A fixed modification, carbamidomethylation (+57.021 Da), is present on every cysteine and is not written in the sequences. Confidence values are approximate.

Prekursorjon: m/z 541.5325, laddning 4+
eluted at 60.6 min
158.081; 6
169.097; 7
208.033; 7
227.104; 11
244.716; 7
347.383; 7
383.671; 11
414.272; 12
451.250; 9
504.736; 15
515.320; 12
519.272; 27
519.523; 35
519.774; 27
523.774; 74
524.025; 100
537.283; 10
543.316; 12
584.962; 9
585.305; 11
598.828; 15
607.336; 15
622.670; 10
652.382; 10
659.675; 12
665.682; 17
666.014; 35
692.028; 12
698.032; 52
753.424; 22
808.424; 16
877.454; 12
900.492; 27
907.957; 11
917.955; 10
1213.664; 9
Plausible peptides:
#1 APEIHSDSLEALFTHTPGIK: 99%
Monoisotopic mass: 2162.1008 Da; Explained intensity: 65%; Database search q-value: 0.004; Protein match: Pyruvate dehydrogenase E1 component subunit beta (pdhB, A0A0D8FUC0); Residues: 125-144; Observed mass: 2162.101 Da; Residues whose order the peaks leave open: S6-L9, E10-L12, P17-K20
Marked peaks: {"y19^4 isotope": 524.025, "y19^4": 523.774, "y19^3": 698.032, "y18^3 isotope": 666.014, "y8": 900.492, "y7": 753.424, "y18^3": 665.682, "y15^2": 808.424, "y11-NH3^2": 598.828, "y11^2": 607.336, "y4": 414.272, "y5": 515.320, "y17^3": 622.670, "precursor-NH3^4": 537.283, "y6": 652.382, "y11": 1213.664, "y16^3": 584.962, "b2": 169.097}

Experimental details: Sample source (organism): Ferrimicrobium acidiphilum DSM 19497. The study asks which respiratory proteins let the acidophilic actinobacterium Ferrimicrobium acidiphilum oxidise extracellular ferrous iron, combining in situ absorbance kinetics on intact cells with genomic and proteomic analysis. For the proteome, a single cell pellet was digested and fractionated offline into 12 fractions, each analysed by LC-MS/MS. Recorded for this sample: strain: DSM 19497; material: cells. Enzyme used for proteolysis: trypsin. How were the spectra acquired? On Orbitrap Fusion, using HCD.